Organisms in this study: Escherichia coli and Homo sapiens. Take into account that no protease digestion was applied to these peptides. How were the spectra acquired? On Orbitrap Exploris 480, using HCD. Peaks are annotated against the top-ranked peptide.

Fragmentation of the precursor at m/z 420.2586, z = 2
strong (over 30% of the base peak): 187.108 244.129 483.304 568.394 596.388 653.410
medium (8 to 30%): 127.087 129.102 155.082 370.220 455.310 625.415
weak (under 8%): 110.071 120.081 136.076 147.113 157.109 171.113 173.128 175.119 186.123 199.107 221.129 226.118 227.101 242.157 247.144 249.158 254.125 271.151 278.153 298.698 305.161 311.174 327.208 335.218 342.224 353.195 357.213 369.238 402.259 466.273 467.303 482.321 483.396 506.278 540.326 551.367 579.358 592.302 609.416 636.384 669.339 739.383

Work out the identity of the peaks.
187.108	y2
244.129	y3
357.213	y4
271.151	b2
370.220	b3
483.304	b4
242.157	b4++
596.388	b5
298.698	b5++
653.410	b6
327.208	b6++
226.118	y3-H2O
254.125	b2-NH3
353.195	b3-NH3
466.273	b4-NH3
579.358	b5-NH3
636.384	b6-NH3
342.224	a3
455.310	a4
568.394	a5
625.415	a6
127.087	GP-CO internal
155.082	GP internal
171.113	IG internal

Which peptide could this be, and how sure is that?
{"RNVIIGPA": "very high, 99%"}